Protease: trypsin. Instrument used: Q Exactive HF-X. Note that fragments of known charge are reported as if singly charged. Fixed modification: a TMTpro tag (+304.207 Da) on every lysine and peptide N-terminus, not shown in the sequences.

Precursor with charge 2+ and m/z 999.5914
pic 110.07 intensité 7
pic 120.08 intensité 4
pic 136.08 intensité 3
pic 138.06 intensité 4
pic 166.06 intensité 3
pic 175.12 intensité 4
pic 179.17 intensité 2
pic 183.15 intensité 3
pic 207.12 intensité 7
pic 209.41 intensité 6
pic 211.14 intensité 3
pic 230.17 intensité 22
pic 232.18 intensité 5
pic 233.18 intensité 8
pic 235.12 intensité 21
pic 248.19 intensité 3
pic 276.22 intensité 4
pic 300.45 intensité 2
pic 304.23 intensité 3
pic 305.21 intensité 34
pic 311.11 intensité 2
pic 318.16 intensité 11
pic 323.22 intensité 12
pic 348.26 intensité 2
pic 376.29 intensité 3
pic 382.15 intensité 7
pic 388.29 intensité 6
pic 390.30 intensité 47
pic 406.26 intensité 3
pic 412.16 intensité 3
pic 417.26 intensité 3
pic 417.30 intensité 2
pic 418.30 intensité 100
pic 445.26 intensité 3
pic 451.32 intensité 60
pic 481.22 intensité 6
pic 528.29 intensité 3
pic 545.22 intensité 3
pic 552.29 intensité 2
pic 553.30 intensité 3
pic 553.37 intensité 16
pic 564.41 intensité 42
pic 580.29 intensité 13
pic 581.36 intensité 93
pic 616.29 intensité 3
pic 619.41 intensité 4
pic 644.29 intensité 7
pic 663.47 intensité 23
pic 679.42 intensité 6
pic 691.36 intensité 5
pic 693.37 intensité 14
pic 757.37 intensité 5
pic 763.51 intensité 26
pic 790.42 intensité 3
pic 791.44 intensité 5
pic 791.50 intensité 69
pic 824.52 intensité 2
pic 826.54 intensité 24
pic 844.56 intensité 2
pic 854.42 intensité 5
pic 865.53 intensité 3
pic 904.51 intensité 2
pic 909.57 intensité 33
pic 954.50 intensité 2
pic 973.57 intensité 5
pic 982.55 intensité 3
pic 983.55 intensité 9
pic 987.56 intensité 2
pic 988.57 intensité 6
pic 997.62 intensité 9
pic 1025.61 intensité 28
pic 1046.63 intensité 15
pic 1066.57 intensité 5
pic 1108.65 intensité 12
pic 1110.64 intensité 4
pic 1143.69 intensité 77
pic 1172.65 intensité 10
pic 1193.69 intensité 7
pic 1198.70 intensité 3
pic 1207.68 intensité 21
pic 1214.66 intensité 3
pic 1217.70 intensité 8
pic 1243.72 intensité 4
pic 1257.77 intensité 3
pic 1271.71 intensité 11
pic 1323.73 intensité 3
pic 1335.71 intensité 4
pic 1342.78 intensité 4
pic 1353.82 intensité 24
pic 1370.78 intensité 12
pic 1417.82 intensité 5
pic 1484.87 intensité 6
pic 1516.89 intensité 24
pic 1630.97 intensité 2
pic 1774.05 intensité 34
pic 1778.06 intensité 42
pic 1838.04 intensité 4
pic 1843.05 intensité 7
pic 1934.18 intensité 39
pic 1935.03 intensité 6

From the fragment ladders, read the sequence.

A precursor at m/z 999.5914 with charge 2+ means a neutral mass of 1997.168 Da.

y series from the C-terminal end, starting value H2O + H+ (19.018):
y1 451.32: +432.30 = K(+304.21)
y2 564.41: +113.09 = L/I
y3 663.47: +99.06 = V
y4 826.54: +163.07 = Y
y5 973.57: +147.03 = M(+15.99)
y6 1110.64: +137.07 = H
y7 1207.68: +97.04 = P
y9 1417.82: +210.14 = a gap that fits L/I + P (order open)
What is left from the last y ion to MH+: 580.36 = a gap that fits L/I + Y, after taking off the terminal +304.21 (order open)

b fragments, read from the N-terminus, starting with one proton (1.007):
b1 418.30: +417.29 = L/I with the terminal +304.21
b2 581.36: +163.06 = Y
b4 791.50: +210.14 = a gap that fits L/I + P (order open)
b6 1025.61: +234.11 = a gap that fits A + Y, or F + S, or H + P (order open)
b7 1172.65: +147.04 = M(+15.99)
b8 1335.71: +163.06 = Y
Last b -> MH+ - H2O (whole peptide): 644.45 = a gap of unknown composition

Sequence with mass gaps: LY[210.14]PHM(ox)YVLK. I and L are not distinguished.

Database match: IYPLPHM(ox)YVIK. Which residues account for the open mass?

Gap 210.14 -> PL (210.137)
Its calculated mass is 1997.167 Da, and the precursor gives 1997.168.

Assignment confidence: 99%
Peak annotations: 418.30 b1+, 581.36 b2+, 1143.69 y7-CH4SO+, 791.50 b4+, 451.32 y1+, 390.30 a1+, 564.41 y2+, 305.21 cleaved tag, 909.57 y5-CH4SO+, 1025.61 b6+, 763.51 a4+, 1516.89 y10-CH4SO+, 1353.82 y9-CH4SO+, 826.54 y4+, 663.47 y3+, 235.12 internal PH, 1207.68 y7+, 553.37 a2+, 1046.63 y6-CH4SO+, 1370.78 b9-CH4SO+, 1108.65 b7-CH4SO+, 1271.71 b8-CH4SO+, 1172.65 b7+, 997.62 a6+, 207.12 internal PH-CO, 644.29 internal PHM(ox)YV, 382.15 internal PHM(ox), 110.07 imm. H, 1417.82 y9+, 757.37 internal PHM(ox)YVI, 973.57 y5+, 1335.71 b8+, 1110.64 y6+, 445.26 internal PLPH, 211.14 internal PL, 545.22 internal PHM(ox)Y, 136.08 imm. Y, 183.15 internal PL-CO, 311.11 internal M(ox)Y